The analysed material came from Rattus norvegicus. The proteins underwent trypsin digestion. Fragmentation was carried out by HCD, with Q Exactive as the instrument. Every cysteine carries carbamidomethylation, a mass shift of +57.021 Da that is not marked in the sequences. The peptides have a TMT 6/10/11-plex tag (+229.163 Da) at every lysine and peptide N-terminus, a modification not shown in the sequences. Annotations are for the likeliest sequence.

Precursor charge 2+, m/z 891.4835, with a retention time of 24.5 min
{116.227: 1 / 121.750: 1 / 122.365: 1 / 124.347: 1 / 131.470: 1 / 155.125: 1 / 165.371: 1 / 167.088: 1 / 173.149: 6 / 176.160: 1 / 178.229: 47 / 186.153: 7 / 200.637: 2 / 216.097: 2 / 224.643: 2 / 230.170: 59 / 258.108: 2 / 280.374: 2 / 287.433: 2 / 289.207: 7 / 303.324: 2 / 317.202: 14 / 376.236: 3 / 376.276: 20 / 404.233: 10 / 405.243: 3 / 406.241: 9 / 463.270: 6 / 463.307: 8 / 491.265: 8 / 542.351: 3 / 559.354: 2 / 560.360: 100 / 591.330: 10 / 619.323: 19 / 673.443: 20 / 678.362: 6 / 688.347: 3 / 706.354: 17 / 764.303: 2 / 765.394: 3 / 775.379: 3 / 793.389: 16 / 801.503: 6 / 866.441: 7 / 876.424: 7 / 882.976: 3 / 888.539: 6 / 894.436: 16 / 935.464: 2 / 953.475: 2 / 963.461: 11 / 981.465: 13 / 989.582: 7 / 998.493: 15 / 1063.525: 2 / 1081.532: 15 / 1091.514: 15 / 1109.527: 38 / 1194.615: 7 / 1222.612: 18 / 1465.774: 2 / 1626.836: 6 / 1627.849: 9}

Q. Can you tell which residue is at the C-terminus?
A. K = lysine.

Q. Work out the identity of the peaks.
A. 216.097 int SQ, 230.170 tag ion, 289.207 a1, 317.202 b1, 376.236 a2, 376.276 y1, 404.233 b2, 463.270 a3, 463.307 y2, 491.265 b3, 542.351 y3-H2O, 560.360 y3, 591.330 a4, 619.323 b4, 673.443 y4, 678.362 a5, 688.347 b5-H2O, 706.354 b5, 765.394 a6, 775.379 b6-H2O, 793.389 b6, 801.503 y5, 866.441 a7, 876.424 b7-H2O, 882.976 precursor-NH3++, 888.539 y6, 894.436 b7, 953.475 a8, 963.461 b8-H2O, 981.465 b8, 989.582 y7, 1081.532 a9, 1091.514 b9-H2O, 1109.527 b9, 1194.615 a10, 1222.612 b10, 1465.774 y12

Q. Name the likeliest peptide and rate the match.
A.
1. SSSQSSTSQLPSK, very strong, 99%

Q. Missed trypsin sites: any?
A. It has none.

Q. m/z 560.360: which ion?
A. You are looking at y3 at m/z 560.360, which corresponds to the last 3 residues (PSK), charge 1+.

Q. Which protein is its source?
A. CDKN2A-interacting protein (Cdkn2aip, Q5U2X0), residues 389 to 401; it is shared, with other genes numbering 1.